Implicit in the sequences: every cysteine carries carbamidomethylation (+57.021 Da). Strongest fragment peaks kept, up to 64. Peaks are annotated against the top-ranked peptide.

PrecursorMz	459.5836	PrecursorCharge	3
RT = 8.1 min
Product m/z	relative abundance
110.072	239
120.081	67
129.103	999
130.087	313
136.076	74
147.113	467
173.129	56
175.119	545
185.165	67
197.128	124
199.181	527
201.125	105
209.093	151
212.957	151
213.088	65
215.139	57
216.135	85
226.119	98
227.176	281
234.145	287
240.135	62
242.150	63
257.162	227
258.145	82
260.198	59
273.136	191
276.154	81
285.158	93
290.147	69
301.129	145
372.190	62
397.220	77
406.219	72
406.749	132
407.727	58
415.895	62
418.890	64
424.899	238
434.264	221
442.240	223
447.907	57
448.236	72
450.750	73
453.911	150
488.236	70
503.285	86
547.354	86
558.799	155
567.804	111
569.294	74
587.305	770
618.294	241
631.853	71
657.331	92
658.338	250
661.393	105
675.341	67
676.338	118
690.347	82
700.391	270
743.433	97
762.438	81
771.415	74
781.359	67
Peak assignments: 129.10 (y1-H2O), 130.09 (y1-NH3), 147.11 (y1), 216.14 (y2-H2O), 226.12 (b2-NH3), 234.15 (y2), 372.19 (b3), 434.26 (y4), 453.91 (precursor-NH3³⁺), 503.29 (y9²⁺), 547.35 (y5), 558.80 (y10-H2O²⁺), 567.80 (y10²⁺), 631.85 (y11²⁺), 661.39 (y6), 762.44 (y7)
Best match: NKEDKTNISISK, probability 0.99
Mods: none
Error: -1.3 ppm
Explained intensity: 33%
Bond coverage: 9 of 11
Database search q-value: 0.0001
From protein: Trypsin inhibitor ClTI-1-like (LOC108192158, A0AC58H759)
Protein positions: 63-74
Order not fixed by the main ion series: D4-K5, S9-I10

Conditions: Source organism: Danio rerio. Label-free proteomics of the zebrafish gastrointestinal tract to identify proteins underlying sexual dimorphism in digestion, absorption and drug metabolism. The sample: material: gastrointestinal tract. The peptides result from digestion with trypsin. Run on Q Exactive HF, fragmented with HCD.